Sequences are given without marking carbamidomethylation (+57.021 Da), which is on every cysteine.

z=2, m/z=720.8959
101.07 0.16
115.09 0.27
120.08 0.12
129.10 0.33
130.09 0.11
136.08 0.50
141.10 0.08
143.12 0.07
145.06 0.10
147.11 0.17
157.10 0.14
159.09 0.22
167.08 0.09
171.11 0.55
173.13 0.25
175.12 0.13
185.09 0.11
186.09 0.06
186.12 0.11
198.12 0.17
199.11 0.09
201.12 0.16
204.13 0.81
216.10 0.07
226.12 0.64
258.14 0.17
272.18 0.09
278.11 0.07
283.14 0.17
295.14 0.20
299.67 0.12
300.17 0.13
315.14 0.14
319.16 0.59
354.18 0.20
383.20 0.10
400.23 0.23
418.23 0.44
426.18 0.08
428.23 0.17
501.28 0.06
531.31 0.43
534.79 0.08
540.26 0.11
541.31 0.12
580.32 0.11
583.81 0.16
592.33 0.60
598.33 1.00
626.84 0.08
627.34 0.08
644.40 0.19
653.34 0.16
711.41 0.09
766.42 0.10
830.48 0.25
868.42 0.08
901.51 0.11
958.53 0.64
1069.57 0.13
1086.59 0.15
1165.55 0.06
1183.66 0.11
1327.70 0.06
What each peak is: 101.07 immonium Q; 129.10 y1-H2O; 130.09 y1-NH3; 143.12 a2; 145.06 int. GS; 147.11 y1; 157.10 int. SP-CO; 159.09 immonium W; 167.08 int. SP-H2O; 171.11 b2; 185.09 int. SP; 186.09 int. QG; 186.12 y2-H2O; 198.12 int. PQ-CO; 204.13 y2; 226.12 int. PQ; 258.14 b3; 272.18 int. WI-CO; 283.14 int. PQG; 300.17 int. WI; 315.14 int. GAW; 319.16 y3; 354.18 int. PQGA; 418.23 y4; 428.23 int. GAWI; 531.31 y5; 534.79 y10-H2O++; 540.26 int. PQGAW; 583.81 y11-NH3++; 592.33 y11++; 626.84 y12-H2O++; 627.34 y12-H2O++ isotope; 644.40 y6; 653.34 int. PQGAWI; 830.48 y7; 901.51 y8; 958.53 y9; 1069.57 y10-NH3; 1086.59 y10; 1327.70 y13
Possible peptides:
  IGSPQGAWIIVDGK 99%
Mass error: -0.0 ppm | Intensity explained: 69% | Backbone bonds with an ion: 13 of 13 | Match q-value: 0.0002 | Protein: 8-amino-7-oxononanoate synthase (COPRO5265_1289, B5Y9Z4) | Residues: 25-38 | Species: Coprothermobacter proteolyticus | Precursor neutral mass: 1439.777 Da | Order not fixed by the main ion series: none

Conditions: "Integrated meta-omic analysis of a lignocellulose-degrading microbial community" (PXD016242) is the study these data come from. Conditions of this sample: organism: SEM1b microbial consortium (Ruminiclostridium thermocellum, Coprothermobacter proteolyticus, Methanothermobacter thermautotrophicus and others); material: cells from culture; medium: spruce cellulose medium; time: 13 h. The peptides come from proteins digested with trypsin. Instrument = Q Exactive; fragmentation = HCD.